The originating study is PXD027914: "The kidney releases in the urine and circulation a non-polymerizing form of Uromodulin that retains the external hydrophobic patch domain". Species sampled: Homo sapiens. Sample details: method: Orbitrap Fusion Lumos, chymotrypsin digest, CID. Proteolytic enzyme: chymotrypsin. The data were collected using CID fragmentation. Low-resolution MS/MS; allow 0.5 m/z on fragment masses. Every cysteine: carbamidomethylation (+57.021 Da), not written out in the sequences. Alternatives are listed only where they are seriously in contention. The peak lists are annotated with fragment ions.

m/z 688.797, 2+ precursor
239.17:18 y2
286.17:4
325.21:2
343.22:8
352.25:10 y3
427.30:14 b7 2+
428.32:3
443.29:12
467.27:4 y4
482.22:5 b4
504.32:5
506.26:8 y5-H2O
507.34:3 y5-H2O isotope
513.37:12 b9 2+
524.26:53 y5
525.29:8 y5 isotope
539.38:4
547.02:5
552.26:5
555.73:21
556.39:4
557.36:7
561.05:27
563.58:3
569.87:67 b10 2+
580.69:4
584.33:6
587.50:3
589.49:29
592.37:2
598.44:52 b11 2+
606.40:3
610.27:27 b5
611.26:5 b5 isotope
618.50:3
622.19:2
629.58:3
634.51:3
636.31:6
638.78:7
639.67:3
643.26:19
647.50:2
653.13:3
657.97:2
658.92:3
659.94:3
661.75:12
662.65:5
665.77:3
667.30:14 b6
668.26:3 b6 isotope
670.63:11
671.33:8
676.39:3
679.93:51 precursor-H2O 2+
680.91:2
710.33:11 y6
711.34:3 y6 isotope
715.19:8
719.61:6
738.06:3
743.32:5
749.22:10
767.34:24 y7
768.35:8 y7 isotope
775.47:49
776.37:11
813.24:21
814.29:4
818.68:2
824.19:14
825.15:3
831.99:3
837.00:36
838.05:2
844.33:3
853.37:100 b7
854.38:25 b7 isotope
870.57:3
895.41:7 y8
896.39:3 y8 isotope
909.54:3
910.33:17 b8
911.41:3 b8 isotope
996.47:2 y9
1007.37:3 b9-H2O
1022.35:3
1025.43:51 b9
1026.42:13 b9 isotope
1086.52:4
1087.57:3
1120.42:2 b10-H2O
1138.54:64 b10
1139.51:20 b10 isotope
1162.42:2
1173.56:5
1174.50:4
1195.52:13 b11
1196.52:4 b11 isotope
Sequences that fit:
- HQDTQGWGDIGY | 0.99
PTMs: none
Chemical formula: C60H81N17O21
Matched intensity: 61%
Backbone bonds with an ion: 9 of 11
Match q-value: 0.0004
Protein: N-acetylmuramoyl-L-alanine amidase (PGLYRP2, Q96PD5)
Species: Homo sapiens
Neutral mass: 1375.579 Da
Order not fixed by the main ion series: H1-D3